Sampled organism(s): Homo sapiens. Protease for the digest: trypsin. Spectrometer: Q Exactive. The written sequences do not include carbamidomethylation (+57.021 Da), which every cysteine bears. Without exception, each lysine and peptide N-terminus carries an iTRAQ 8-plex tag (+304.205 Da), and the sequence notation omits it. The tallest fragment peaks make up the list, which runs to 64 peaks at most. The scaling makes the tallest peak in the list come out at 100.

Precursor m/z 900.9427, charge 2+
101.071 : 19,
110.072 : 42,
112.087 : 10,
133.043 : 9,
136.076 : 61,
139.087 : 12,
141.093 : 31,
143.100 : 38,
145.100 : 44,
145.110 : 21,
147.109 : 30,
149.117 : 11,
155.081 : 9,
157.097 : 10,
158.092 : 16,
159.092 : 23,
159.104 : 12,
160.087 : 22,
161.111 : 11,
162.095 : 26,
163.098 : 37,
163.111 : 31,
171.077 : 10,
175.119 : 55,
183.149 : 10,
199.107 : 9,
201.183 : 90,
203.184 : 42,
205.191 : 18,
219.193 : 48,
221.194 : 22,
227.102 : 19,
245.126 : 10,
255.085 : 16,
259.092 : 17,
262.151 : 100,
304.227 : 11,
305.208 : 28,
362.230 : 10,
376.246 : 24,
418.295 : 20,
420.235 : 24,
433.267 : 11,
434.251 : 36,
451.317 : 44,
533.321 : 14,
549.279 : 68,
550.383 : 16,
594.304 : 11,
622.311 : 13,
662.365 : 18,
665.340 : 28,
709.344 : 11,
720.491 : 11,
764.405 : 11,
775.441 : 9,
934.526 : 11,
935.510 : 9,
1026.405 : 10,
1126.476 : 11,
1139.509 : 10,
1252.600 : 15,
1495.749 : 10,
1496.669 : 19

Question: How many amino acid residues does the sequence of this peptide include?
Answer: Residue count: 12.

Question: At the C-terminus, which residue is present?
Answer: R, arginine.

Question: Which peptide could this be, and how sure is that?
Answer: {"EDILENQFMDSR": "firm"}

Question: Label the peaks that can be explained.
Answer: 175.119 = y1; 262.151 = y2; 1139.509 = y9; 1252.600 = y10; 434.251 = b1; 549.279 = b2; 662.365 = b3; 775.441 = b4; 158.092 = y1-NH3; 245.126 = y2-NH3; 101.071 = imm. Q; 112.087 = imm. R-NH3